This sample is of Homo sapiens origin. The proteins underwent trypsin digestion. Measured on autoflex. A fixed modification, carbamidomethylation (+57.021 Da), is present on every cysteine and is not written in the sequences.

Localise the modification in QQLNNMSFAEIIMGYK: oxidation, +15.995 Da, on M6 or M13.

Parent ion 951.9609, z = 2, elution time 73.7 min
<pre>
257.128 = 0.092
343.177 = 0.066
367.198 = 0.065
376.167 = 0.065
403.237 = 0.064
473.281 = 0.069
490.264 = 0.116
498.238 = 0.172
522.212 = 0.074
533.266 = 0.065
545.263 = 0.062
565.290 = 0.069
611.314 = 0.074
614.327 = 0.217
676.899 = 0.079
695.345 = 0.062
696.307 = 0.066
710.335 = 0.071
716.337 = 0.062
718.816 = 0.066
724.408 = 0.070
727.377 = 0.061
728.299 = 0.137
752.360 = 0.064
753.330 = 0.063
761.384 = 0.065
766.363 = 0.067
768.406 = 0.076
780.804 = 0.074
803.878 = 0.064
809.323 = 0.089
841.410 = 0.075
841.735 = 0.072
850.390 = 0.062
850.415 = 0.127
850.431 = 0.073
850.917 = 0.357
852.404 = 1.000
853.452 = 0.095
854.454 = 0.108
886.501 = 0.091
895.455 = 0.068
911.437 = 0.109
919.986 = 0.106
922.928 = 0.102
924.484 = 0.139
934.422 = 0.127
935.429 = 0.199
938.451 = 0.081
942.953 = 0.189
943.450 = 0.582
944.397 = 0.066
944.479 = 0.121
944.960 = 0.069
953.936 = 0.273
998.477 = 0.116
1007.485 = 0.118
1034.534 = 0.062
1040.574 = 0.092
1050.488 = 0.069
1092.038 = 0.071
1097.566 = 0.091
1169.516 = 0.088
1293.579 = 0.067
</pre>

The location is M6: QQLNNM[Oxidation]SFAEIIMGYK. M6 accounts for y4 at 498.238, y7 at 853.452 and y8 at 924.484, which M13 cannot do.

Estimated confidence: 0.99
Fragment ions:
m/z 943.450: prec-NH3 2+
m/z 942.953: prec-H2O 2+
m/z 498.238: y4
m/z 924.484: y8
m/z 728.299: b6-NH3
m/z 853.452: y7
m/z 257.128: b2
m/z 611.314: y5
m/z 710.335: y12 2+
m/z 724.408: y6
m/z 1050.488: b9
m/z 367.198: y3